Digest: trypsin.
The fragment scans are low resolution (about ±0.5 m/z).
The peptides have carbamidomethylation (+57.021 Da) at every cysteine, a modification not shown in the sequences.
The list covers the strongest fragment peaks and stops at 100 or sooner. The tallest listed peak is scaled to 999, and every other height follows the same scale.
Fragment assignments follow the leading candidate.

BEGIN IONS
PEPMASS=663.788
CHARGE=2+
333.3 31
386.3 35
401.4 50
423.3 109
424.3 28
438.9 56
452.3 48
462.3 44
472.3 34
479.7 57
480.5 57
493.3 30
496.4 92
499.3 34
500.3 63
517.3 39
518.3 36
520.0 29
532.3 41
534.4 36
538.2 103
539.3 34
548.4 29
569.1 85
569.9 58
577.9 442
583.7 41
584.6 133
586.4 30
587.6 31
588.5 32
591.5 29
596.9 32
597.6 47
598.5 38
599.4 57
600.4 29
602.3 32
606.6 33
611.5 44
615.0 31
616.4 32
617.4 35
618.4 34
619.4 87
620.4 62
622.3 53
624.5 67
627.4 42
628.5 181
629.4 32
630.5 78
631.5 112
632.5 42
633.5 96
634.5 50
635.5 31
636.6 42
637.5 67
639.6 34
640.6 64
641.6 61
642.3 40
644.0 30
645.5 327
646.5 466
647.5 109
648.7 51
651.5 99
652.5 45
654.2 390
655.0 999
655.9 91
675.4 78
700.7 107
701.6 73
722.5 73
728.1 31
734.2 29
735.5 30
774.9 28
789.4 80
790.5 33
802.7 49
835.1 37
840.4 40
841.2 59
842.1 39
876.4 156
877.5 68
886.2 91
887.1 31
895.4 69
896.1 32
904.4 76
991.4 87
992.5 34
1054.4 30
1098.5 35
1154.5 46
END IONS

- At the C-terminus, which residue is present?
  R = arginine.

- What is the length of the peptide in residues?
  The peptide has 11 residues.

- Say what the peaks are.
  423.3 -> y3; 675.4 -> y5; 876.4 -> y7; 991.4 -> y8; 496.4 -> y8²⁺; 1154.5 -> y9; 577.9 -> y9²⁺; 628.5 -> y10²⁺; 904.4 -> b8; 619.4 -> y10-H2O²⁺; 538.2 -> b5 or y4; 789.4 -> y6 or b7; 655.0 -> prec-H2O²⁺; 424.3 -> y3 isotope; 877.5 -> y7 isotope; 992.5 -> y8 isotope

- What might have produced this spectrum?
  {"ATYDSNHDTFR": "very strong, 99%"}

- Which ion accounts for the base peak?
  m/z 655.0 corresponds to prec-H2O²⁺, i.e. the whole peptide after loss of water.

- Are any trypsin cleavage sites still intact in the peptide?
  No missed sites.